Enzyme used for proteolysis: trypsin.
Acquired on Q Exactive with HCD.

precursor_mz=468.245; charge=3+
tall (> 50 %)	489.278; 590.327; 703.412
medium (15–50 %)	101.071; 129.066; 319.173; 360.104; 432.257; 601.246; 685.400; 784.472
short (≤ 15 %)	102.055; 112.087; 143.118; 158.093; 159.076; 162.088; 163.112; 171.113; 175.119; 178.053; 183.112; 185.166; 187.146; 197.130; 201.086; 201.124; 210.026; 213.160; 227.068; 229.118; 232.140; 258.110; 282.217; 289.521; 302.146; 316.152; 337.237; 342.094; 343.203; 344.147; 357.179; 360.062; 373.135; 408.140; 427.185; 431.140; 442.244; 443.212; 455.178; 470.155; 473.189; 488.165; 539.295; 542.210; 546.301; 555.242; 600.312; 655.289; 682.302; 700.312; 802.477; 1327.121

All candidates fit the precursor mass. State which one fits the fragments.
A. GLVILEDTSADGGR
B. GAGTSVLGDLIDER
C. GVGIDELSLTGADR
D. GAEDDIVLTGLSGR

D, peptide GAEDDIVLTGLSGR.

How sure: very high, 99%
Identified fragments:
590.327 → y6
489.278 → y5
703.412 → y7
101.071 → a2
319.173 → y3
129.066 → b2
685.400 → y7-H2O
360.104 → internal-EDD
432.257 → y4
601.246 → b6
784.472 → y8-H2O
102.055 → immonium E
175.119 → y1
342.094 → internal-EDD-H2O
488.165 → b5
344.147 → internal-DDI
302.146 → y3-NH3
700.312 → b7
802.477 → y8
158.093 → y1-NH3
229.118 → internal-DI
343.203 → y7-H2O^2
201.124 → internal-LS
185.166 → internal-IV-CO
232.140 → y2
143.118 → internal-GL-CO
159.076 → internal-TG
373.135 → b4
470.155 → b5-H2O
682.302 → b7-H2O
171.113 → internal-GL
213.160 → internal-IV
258.110 → b3
473.189 → internal-EDDI
431.140 → internal-AEDD
443.212 → internal-DDIV
201.086 → internal-AE
112.087 → immonium R-NH3
183.112 → internal-LS-H2O